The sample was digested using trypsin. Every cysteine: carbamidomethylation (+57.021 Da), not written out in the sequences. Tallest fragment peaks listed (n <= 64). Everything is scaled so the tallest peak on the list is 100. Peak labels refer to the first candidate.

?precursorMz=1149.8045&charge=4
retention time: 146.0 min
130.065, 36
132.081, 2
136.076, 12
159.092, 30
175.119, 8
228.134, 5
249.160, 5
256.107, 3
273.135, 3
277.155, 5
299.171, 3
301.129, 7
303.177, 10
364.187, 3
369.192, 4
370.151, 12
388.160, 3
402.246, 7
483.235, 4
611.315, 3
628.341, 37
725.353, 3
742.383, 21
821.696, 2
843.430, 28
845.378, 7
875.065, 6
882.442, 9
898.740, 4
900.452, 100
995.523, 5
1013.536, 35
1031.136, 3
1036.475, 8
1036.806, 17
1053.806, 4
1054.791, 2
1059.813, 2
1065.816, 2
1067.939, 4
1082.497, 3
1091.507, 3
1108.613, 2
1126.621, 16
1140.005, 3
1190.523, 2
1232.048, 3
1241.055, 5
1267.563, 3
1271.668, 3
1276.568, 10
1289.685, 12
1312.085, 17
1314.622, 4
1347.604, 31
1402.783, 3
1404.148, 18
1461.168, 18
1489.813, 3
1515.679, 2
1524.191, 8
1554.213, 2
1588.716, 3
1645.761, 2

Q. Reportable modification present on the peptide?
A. No reportable modification.

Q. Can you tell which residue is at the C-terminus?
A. Arginine, symbol R.

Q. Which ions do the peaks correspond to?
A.
mz,ion
175.119,y(1)
303.177,y(2)
402.246,y(3)
628.341,y(5)
742.383,y(6)
843.430,y(7)
900.452,y(8)
1013.536,y(9)
1126.621,y(10)
1289.685,y(11)
1402.783,y(12)
1489.813,y(13)
1314.622,b(11)
1082.497,b(18) 2+
1140.005,b(19) 2+
1190.523,b(20) 2+
1241.055,b(21) 2+
1276.568,b(22) 2+
1312.085,b(23) 2+
875.065,b(23) 3+
1347.604,b(24) 2+
898.740,b(24) 3+
1404.148,b(25) 2+
1461.168,b(26) 2+
1554.213,b(27) 2+
1036.475,b(27) 3+
611.315,y(5)-NH3
725.353,y(6)-NH3
882.442,y(8)-H2O
995.523,y(9)-H2O
1108.613,y(10)-H2O
1271.668,y(11)-H2O
1232.048,b(21)-H2O 2+
1267.563,b(22)-H2O 2+
1588.716,b(28)-H2O 2+
1645.761,b(29)-NH3 2+
228.134,internal IN
249.160,internal LY-CO
273.135,internal NW-CO
277.155,internal LY
299.171,internal AIN
301.129,internal NW
364.187,internal SLY
370.151,internal NWS-H2O
388.160,internal NWS
136.076,Imm-Y
159.092,Imm-W
1036.806,b(27) 3+ isotope

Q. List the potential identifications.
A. LSQEDIREEVDTFMFEGHDTTAAAINWSLYLLGTNPEVQR
Match confidence: 99%

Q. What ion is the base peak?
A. At m/z 900.452 the ion is y(8), which denotes the last 8 residues (GTNPEVQR), charge 1+.

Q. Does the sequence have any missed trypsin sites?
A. Yes: after R7 (1 in all).